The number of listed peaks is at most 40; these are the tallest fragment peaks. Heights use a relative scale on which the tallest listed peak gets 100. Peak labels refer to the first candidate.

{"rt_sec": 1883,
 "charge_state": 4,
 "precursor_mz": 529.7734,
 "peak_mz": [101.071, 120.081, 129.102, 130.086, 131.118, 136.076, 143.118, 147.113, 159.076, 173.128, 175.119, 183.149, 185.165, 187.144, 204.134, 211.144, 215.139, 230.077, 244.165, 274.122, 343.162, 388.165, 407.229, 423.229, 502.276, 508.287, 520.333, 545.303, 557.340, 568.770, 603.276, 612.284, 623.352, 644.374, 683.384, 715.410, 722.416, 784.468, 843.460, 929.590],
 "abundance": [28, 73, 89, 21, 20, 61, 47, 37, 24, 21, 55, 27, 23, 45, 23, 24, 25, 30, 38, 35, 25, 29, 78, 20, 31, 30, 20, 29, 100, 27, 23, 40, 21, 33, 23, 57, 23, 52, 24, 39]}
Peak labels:
147.113	y1 +K
407.229	y3 +PY
568.770	b11²⁺
612.284	b12²⁺ +S
129.102	y1-H2O
130.086	y1-NH3
603.276	b12-H2O²⁺
136.076	imm(Y)
Putative IDs:
1. KRGEPGPPDSDSPLYLPYK - 0.90
PTMs: none
Molecular formula: C96H146N24O30
Precursor mass error: +0.4 ppm
Protein: Ribosome-binding protein 1 (RRBP1, F7D6P8)
Position in protein: 654-672
Taxon: Equus caballus
Precursor neutral mass: 2115.064 Da
Residues the ladder does not order: K1-D11, P13-L16, P17-Y18

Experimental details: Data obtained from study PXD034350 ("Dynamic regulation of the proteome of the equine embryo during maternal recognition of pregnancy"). Species of origin: Equus caballus. The sample: material: embryo (conceptus). Protease for the digest: trypsin. Instrument = Q Exactive HF; fragmentation = HCD.